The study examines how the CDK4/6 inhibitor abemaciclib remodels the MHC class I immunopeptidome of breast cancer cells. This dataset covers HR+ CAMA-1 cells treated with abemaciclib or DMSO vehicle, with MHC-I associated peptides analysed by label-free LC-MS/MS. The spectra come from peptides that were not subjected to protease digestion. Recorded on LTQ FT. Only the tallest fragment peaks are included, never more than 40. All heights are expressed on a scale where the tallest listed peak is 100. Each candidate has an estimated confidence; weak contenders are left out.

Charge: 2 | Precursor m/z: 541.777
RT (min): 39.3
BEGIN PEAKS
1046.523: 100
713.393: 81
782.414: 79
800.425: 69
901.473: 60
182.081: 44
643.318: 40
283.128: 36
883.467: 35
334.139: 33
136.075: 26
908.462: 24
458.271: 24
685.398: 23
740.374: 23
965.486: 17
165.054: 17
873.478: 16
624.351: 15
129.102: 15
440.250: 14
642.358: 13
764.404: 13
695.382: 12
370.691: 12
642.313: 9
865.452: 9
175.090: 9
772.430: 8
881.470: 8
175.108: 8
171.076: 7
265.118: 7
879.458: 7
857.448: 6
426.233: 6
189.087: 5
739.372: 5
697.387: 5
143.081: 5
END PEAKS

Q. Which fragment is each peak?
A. y(1) +Y = 182.081 | y(2) +T = 283.128 | b(4) = 458.271 | b(6) +PS = 642.358 | b(7) +A = 713.393 | b(8) +S = 800.425 | b(9) +T = 901.473 | y(2)-H2O = 265.118 | b(6)-H2O = 624.351 | b(7)-H2O = 695.382 | b(8)-H2O = 782.414 | b(9)-H2O = 883.467 | a(7) = 685.398 | a(8) = 772.430 | a(9) = 873.478 | internal ST-H2O = 171.076 | internal ST = 189.087 | imm. Y = 136.075

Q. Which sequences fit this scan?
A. RLSTPSASTY
Confidence in the match: very high

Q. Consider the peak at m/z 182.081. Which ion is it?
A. Peak m/z 182.081 -> y(1): the last residue (Y), charge 1+.

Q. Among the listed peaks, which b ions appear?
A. b4, b6, b7, b8 and b9.

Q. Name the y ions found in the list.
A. y1 and y2.

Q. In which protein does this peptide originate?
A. BCL2/adenovirus E1B 19 kDa protein-interacting protein 3-like (BNIP3L, O60238), residues 210 to 219.